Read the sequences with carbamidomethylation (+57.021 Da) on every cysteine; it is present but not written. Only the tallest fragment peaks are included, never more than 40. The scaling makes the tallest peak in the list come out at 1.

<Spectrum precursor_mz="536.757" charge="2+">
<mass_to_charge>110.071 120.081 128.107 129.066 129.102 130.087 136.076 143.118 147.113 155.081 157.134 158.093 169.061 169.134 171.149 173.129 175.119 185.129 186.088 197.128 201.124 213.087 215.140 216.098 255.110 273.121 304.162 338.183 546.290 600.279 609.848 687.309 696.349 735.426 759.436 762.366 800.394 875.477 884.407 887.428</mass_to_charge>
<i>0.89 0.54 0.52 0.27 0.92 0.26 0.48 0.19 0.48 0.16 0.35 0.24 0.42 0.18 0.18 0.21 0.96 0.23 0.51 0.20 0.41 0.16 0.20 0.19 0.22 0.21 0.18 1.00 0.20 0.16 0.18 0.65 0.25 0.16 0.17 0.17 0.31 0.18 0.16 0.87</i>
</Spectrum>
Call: GQSLSFDYR
Est. probability: 0.99
Lower-ranked matches: none close
Modifications: none; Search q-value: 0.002; Species: Homo sapiens; Order not fixed by the main ion series: G1-Q2, F6-D7
Matched peaks: 175.119 = y1, 338.183 = y2, 600.279 = y4, 687.309 = y5, 800.394 = y6, 887.428 = y7, 186.088 = b2, 273.121 = b3, 169.061 = b2-17, 255.110 = b3-18, 158.093 = a2, 173.129 = int SL-28, 201.124 = int SL, 216.098 = int QS, 120.081 = immonium F, 136.076 = immonium Y

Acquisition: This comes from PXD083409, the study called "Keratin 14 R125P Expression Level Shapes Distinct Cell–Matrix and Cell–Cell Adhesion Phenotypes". Species of origin: Homo sapiens. Sample conditions: material: integrin adhesion complexes from keratinocytes; time: 72 h culture; extract: DTBP-crosslinked integrin adhesion complex isolation, in-gel trypsin digestion. Protein cleavage by trypsin. The instrument in this experiment was Q Exactive HF.